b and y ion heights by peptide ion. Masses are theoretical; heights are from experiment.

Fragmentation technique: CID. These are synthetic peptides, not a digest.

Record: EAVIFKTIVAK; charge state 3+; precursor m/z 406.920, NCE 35
218.150 10 y2
317.218 140 y3
330.226 200 y6^2
395.229 999 b7^2
430.302 40 y4
451.771 10 b8^2
460.302 200 y8^2
509.837 30 y9^2
531.350 120 y5

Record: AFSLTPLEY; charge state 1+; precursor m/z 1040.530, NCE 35
311.124 10 y2
520.277 50 b5
521.261 999 y4
622.308 150 y5
730.413 80 b7
735.392 30 y6
822.424 60 y7
859.456 360 b8

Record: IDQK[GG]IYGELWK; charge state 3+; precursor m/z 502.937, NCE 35
229.118 70 b2
300.161 50 b4^2
316.674 20 y5^2
333.192 40 y2
356.703 260 b5^2
357.177 90 b3
398.205 320 y6^2
438.235 200 b6^2
446.276 100 y3
454.747 60 y7^2
466.745 50 b7^2
531.267 20 b8^2
575.319 100 y4
575.816 40 y8^2
587.809 30 b9^2
599.315 230 b4
632.340 999 y5
639.846 140 y9^2
680.848 30 b10^2
697.359 110 y10^2
712.399 230 b5
795.404 599 y6
875.462 10 b6
908.488 30 y7

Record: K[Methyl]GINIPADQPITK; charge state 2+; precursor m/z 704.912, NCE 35
248.160 70 y2
313.223 10 b3
361.245 10 y3
412.237 30 b8^2
427.266 40 b4
458.297 160 y4
476.267 40 b9^2
524.793 80 b10^2
540.350 230 b5
581.335 20 b11^2
586.356 250 y5
631.859 60 b12^2
637.403 10 b6
708.440 10 b7
772.420 20 y7
823.467 999 b8
869.473 320 y8
951.526 470 b9
982.557 30 y9
1096.600 20 y10
1161.663 210 b11
1262.710 50 b12
1266.705 20 y12

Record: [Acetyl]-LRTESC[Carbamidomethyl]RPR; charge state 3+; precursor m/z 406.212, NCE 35
136.589 10 y2^2
156.605 20 b2^2
175.119 90 y1
272.172 260 y2
294.655 50 y4^2
312.203 80 b2
315.166 30 b5^2
338.171 999 y5^2
395.182 130 b6^2
413.251 50 b3
428.273 20 y3
453.217 290 y7^2
473.232 120 b7^2
521.759 140 b8^2
531.267 280 y8^2
542.293 440 b4
629.325 70 b5
789.356 20 b6

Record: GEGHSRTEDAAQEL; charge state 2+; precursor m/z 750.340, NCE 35
381.152 30 b4
389.203 30 y3
427.691 10 b8^2
460.240 10 y4
485.205 20 b9^2
520.723 30 b10^2
531.277 30 y5
556.242 60 b11^2
620.271 440 b12^2
624.285 20 b6
628.797 40 y11^2
646.304 20 y6
657.308 80 y12^2
684.792 999 b13^2
725.333 20 b7
854.375 50 b8
969.402 80 b9
1032.496 20 y9
1040.439 130 b10
1111.476 170 b11
1119.528 30 y10
1239.535 80 b12

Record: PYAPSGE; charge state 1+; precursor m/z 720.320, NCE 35
261.123 30 b2
292.114 40 y3
332.160 30 b3
389.167 999 y4
429.213 10 b4
460.204 400 y5
516.245 50 b5
573.267 90 b6
623.267 20 y6

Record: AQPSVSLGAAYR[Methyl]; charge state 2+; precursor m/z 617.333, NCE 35
200.103 60 b2
352.198 20 y2
423.235 20 y3
483.256 30 b5
494.272 30 y4
517.785 999 y10^2
551.294 90 y5
570.288 10 b6
664.378 20 y6
683.372 50 b7
740.394 20 b8
751.410 90 y7
811.431 20 b9
850.478 10 y8
882.468 20 b10
1034.563 450 y10
1045.531 10 b11

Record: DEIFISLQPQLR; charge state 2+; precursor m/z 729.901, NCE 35
245.077 30 b2
288.203 20 y2
358.161 70 b3
505.229 150 b4
513.314 999 y4
551.324 30 y9^2
607.866 60 y10^2
618.313 260 b5
641.373 380 y5
672.388 150 y11^2
705.345 130 b6
754.457 120 y6
818.429 200 b7
841.489 410 y7
946.488 500 b8
954.573 150 y8
1101.641 130 y9
1171.599 20 b10
1284.683 50 b11

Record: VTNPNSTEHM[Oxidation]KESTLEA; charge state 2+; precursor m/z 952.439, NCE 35
315.166 61 b3
433.229 15 y4
520.261 31 y5
526.262 15 b5
649.304 15 y6
692.812 46 b12^2
714.342 31 b7
736.328 31 b13^2
746.833 31 y13^2
777.399 138 y7
786.852 184 b14^2
795.359 999 y14^2
843.384 692 b8
902.905 61 y16^2
907.915 999 b16^2
924.434 108 y8
980.443 61 b9
1061.493 92 y9
1127.479 61 b10
1190.536 31 y10
1255.574 61 b11
1291.583 46 y11
1378.615 46 y12
1384.616 46 b12
1471.648 31 b13
1572.696 31 b14
1589.711 138 y14

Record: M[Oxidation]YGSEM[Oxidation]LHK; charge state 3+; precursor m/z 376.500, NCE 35
272.649 285 y4^2
311.106 143 b2
409.197 999 y7^2
490.729 571 y8^2
491.194 571 b8^2

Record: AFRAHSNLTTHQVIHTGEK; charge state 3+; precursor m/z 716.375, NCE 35
276.155 26 y2
333.177 51 y3
375.214 26 b3
392.696 26 b7^2
434.225 102 y4
446.251 51 b4
449.238 51 b8^2
456.251 77 y8^2
499.762 51 b9^2
524.780 128 y9^2
550.286 51 b10^2
571.283 102 y5
575.304 51 y10^2
583.310 51 b5
618.815 179 b11^2
625.828 77 y11^2
670.342 205 b6
682.370 77 y12^2
682.845 743 b12^2
684.367 999 y6
732.379 128 b13^2
739.392 77 y13^2
783.436 256 y7
784.385 154 b7
788.921 205 b14^2
851.437 102 y15^2
857.450 230 b15^2
886.956 77 y16^2
897.469 102 b8
907.974 51 b16^2
911.495 205 y8
936.485 51 b17^2
965.006 102 y17^2
998.517 102 b9
1001.006 256 b18^2
1038.540 26 y18^2
1048.553 102 y9
1099.564 102 b10
1149.601 51 y10